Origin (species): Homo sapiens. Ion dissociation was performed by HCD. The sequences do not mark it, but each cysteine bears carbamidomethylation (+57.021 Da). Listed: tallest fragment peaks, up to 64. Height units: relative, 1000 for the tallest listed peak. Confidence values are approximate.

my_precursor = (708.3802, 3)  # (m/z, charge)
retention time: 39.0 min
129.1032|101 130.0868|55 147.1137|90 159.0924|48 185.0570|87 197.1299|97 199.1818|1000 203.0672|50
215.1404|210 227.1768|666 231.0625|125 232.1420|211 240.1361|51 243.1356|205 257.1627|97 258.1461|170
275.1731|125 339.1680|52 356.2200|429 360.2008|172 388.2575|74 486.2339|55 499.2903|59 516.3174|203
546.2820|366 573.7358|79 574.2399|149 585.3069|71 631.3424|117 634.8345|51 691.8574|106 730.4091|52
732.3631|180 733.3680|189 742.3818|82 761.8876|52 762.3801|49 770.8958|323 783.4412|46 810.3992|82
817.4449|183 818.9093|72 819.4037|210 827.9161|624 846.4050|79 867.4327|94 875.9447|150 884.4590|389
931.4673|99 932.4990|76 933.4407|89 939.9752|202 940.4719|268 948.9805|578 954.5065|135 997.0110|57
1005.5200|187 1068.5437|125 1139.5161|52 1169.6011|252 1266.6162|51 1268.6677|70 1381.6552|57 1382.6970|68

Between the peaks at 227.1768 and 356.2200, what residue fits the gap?
A residue mass of 129.0426, that of glutamate (E), matches the observed gap of 129.0432.

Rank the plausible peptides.
ILEINGTNVTNHSVDQLQK (secure)

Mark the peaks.
a2 199.1818, b2 227.1768, y15(2+) 827.9161, y17(2+) 948.9805, b3 356.2200, y16(2+) 884.4590, y14(2+) 770.8958, y17-NH3(2+) 940.4719, y15-NH3(2+) 819.4037, LE-CO internal 215.1404, LE internal 243.1356, y4 516.3174, y17-H2O(2+) 939.9752, y18(2+) 1005.5200, y7 817.4449, y2-NH3 258.1461, y16-NH3(2+) 875.9447, y8 954.5065, y9 1068.5437, y2 275.1731, y5 631.3424, y12(2+) 691.8574, y1-H2O 129.1032, y2-H2O 257.1627, y1 147.1137, y13(2+) 742.3818, y3 388.2575, y15-H2O(2+) 818.9093, y10(2+) 585.3069, y11 1268.6677, y12 1382.6970, y4-NH3 499.2903, y18-NH3(2+) 997.0110, y1-NH3 130.0868, y14-H2O(2+) 761.8876, y6 730.4091, y11(2+) 634.8345, y14-NH3(2+) 762.3801

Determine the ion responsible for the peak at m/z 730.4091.
mz=730.4091; ion=y6; description=the last 6 residues (VDQLQK), charge 1+

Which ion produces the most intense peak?
That's a2 at m/z 199.1818, in other words the first 2 residues (IL), charge 1+, minus CO.